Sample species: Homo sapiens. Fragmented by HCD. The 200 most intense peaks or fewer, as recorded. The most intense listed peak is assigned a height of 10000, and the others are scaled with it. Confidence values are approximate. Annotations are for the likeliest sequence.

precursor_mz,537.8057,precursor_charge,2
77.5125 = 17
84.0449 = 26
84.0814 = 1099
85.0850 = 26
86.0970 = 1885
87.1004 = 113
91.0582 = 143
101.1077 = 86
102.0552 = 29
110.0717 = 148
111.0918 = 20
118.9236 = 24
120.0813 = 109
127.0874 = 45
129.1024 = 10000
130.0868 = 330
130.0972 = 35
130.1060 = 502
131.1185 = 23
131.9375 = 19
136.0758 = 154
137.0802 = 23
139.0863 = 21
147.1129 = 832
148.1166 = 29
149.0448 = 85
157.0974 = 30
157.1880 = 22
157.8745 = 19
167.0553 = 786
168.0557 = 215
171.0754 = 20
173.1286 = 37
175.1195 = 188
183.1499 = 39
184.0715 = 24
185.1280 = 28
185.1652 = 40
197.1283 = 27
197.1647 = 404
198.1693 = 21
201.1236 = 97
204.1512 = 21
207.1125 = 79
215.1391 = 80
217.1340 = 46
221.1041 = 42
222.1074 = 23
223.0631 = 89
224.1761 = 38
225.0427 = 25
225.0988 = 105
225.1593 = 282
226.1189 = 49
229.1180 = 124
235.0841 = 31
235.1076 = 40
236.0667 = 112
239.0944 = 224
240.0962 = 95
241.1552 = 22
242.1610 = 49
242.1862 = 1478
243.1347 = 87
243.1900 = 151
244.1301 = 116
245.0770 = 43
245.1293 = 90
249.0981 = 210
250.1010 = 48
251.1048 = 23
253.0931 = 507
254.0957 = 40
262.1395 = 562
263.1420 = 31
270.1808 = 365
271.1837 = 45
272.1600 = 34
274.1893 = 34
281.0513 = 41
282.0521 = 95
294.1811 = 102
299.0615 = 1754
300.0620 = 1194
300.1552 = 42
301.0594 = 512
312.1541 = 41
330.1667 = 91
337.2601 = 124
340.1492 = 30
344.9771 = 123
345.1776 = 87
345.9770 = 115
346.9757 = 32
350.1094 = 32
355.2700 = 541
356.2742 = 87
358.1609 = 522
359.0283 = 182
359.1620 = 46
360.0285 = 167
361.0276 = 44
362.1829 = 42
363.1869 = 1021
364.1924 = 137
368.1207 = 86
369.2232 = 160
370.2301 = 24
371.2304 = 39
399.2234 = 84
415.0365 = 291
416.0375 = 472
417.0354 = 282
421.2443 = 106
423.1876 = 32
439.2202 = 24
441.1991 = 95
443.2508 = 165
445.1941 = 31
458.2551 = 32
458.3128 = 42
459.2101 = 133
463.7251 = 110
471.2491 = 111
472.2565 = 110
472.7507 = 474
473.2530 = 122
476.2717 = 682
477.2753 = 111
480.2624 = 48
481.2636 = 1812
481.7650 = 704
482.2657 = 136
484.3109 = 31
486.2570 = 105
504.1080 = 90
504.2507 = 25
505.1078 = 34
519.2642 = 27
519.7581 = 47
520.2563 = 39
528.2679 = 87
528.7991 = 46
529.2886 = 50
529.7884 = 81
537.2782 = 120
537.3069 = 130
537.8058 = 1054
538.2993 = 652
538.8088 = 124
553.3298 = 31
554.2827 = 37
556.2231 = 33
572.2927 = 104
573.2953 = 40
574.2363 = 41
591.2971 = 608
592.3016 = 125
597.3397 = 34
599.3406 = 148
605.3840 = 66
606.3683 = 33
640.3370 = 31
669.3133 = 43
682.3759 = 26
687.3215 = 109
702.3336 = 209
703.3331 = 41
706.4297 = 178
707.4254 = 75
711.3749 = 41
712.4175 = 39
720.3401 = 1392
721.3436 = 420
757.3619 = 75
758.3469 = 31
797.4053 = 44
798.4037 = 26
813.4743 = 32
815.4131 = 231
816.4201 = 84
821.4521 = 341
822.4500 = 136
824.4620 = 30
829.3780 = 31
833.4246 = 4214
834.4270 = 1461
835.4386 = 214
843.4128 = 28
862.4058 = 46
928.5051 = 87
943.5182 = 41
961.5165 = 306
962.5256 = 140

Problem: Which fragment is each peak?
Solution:
imm E-H2O 84.04
imm K-NH3 84.08
imm K-NH3 M+1 85.09
imm L/I 86.10
imm L/I M+1 87.10
imm K 101.11
imm E 102.06
y1-H2O 129.10
y1-NH3 130.09
y1-H2O M+1 130.11
y1 147.11
y1 M+1 148.12
int IT-H2O 197.13
int DI-CO 201.12
int IT 215.14
b2-H2O 224.18
b2-NH3 225.16
int DI 229.12
b2 242.19
int IE 243.13
b2 M+1 243.19
y2-H2O 244.13
int ED 245.08
y2 262.14
y2 M+1 263.14
int DIT-H2O 312.15
int DIT 330.17
b3-H2O 337.26
int IED-H2O 340.15
y3-H2O 345.18
b3 355.27
b3 M+1 356.27
int IED 358.16
int IED M+1 359.16
y3 363.19
y3 M+1 364.19
int KIE 371.23
int DITD 445.19
int EDIT 459.21
y8-NH3²⁺ 472.75
y8-NH3²⁺ M+1 473.25
y4 476.27
y4 M+1 477.28
y8²⁺ 481.26
y8²⁺ M+1 481.77
y8²⁺ M+2 482.27
b4 484.31
int KIED 486.26
precursor-H2O²⁺ 528.80
precursor-NH3²⁺ 529.29
precursor²⁺ 537.81
y5 591.30
y5 M+1 592.30
b5 599.34
y6-H2O 702.33
y6-H2O M+1 703.33
b6 712.42
y6 720.34
y6 M+1 721.34
b7 813.47
y7-H2O 815.41
y7-H2O M+1 816.42
y7 833.42
y7 M+1 834.43
b8 928.51
y8 961.52
y8 M+1 962.53

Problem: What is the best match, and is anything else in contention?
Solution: LKIEDITDK
Reliability: 99%

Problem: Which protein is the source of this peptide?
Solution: Dehydrogenase/reductase SDR family member 9 (DHRS9, Q9BPW9), residues 22 to 30.